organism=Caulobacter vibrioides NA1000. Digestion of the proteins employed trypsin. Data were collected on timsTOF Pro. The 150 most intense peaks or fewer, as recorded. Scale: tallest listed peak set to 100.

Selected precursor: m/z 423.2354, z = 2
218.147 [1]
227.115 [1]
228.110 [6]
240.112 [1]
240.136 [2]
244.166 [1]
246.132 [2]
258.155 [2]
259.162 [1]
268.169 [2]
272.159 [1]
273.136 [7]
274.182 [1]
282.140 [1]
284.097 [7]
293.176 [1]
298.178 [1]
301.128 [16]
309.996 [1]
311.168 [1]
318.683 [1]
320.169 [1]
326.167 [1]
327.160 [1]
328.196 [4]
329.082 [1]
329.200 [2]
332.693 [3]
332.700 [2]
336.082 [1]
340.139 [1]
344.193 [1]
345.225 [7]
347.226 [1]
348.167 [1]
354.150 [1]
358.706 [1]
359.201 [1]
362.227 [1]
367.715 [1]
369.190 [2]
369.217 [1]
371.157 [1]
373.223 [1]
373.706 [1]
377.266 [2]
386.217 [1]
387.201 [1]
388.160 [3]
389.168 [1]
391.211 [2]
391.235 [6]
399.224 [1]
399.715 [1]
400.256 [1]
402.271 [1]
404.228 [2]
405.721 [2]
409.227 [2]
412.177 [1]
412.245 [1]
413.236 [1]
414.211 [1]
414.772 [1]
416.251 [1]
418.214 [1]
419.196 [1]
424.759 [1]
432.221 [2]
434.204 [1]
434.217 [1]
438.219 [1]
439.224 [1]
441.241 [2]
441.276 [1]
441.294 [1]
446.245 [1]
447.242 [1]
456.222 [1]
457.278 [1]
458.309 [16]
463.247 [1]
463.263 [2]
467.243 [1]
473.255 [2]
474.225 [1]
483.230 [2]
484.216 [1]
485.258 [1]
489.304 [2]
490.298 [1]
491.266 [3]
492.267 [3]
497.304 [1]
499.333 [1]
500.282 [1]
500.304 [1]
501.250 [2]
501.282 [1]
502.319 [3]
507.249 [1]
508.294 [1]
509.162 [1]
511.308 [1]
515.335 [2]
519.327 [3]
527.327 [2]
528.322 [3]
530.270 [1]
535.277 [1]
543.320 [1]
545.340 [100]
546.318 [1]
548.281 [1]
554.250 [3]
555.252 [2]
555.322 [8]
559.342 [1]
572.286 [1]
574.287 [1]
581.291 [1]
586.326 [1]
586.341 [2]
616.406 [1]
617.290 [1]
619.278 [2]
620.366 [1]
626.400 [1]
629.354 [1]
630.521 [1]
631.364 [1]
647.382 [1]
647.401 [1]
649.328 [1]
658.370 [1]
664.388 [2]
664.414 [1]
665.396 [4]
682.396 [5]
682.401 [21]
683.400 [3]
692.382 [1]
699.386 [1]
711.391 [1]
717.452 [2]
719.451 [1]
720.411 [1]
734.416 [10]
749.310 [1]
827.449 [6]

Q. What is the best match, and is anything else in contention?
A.
1. YHSLAVR (99%)

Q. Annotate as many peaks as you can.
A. 545.340 y5, 682.401 y6, 301.128 b2, 458.309 y4, 273.136 a2, 345.225 y3, 328.196 y3-17, 388.160 b3, 683.400 y6 isotope, 528.322 y5-17, 329.200 y3-17 isotope, 527.327 y5-18, 332.700 y6-18^2, 664.388 y6-18, 483.230 b4-18, 501.250 b4, 572.286 b5, 441.276 y4-17, 272.159 internal SLA, 274.182 y2

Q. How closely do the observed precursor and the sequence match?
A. m/z (calc) = 423.2350; error = +0.8 ppm.

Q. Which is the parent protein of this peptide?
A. Anthranilate synthase component II/para-aminobenzoate synthase glutamine amidotransferase component II (CCNA_01974, A0A0H3C7W3), residues 127 to 133.